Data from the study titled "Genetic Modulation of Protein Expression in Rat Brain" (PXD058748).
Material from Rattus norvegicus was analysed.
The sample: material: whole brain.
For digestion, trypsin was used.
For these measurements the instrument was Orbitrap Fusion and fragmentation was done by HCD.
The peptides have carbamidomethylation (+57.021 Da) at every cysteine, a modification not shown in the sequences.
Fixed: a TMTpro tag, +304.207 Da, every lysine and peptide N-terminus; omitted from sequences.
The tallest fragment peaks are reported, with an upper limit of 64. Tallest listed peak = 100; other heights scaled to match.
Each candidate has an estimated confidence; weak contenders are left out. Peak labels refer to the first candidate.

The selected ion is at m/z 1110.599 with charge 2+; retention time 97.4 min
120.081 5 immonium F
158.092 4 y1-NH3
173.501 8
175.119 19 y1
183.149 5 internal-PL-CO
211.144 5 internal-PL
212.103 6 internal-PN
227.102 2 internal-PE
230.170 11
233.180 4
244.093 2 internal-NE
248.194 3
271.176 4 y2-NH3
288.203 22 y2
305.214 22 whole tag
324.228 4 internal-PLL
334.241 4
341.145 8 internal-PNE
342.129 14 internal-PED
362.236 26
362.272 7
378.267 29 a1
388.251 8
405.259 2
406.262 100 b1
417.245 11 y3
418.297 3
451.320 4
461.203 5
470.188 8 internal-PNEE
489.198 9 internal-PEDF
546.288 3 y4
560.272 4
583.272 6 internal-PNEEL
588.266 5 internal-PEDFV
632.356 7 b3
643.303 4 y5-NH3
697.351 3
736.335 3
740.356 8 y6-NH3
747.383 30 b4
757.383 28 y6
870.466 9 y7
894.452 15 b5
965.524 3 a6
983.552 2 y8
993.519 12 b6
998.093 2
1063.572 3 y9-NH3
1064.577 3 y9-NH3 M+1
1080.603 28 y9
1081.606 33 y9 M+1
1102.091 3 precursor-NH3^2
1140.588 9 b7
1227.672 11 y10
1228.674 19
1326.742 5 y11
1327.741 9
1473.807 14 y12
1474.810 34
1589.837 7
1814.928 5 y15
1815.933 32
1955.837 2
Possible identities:
* TPEDFVFPLLPNEELR | 0.99
Mods: only the fixed ones
Calculated monoisotopic mass: 2219.1799 Da
Explained intensity: 72%
Bond coverage: 13 of 15
Neutral mass: 2219.183 Da